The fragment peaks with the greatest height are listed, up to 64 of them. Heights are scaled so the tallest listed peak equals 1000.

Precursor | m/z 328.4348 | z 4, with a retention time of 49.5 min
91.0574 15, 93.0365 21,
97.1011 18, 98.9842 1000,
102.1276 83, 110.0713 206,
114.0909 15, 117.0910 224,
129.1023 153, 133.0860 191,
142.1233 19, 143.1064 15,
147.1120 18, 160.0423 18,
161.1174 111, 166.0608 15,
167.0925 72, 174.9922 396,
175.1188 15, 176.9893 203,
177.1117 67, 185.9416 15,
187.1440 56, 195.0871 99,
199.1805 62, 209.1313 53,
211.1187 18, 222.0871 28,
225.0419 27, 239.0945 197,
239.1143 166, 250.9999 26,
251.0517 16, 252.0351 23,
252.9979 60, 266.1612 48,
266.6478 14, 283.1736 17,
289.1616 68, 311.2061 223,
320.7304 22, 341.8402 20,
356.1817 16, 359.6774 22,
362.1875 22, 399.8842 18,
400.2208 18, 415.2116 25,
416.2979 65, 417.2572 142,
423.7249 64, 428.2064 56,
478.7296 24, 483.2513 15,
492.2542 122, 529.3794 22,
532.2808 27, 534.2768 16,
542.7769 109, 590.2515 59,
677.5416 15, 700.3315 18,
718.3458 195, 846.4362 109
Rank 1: IITHKGEDNRK - almost certain
Modified residues: none; Intensity explained: 27%; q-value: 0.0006; Protein match: NADH-quinone oxidoreductase subunit I (nuoI, O25858); Location: 99-109; Neutral mass: 1309.710 Da
Ions assigned: 110.0713 = imm. H | 718.3458 = y6 | 129.1023 = y1-H2O | 417.2572 = y3 | 492.2542 = y8^2+ | 542.7769 = y9^2+ | 846.4362 = y7 | 423.7249 = y7^2+ | 199.1805 = a2 | 209.1313 = y3^2+ | 532.2808 = y4 | 415.2116 = y7-NH3^2+ | 362.1875 = y9^3+ | 359.6774 = y6^2+ | 700.3315 = y6-H2O | 400.2208 = y10^3+ isotope | 147.1120 = y1 | 399.8842 = y10^3+ | 483.2513 = y8-H2O^2+ | 266.6478 = y4^2+

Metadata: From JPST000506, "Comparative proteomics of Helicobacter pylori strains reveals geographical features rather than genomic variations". The sample: organism: Helicobacter pylori. Digest: trypsin.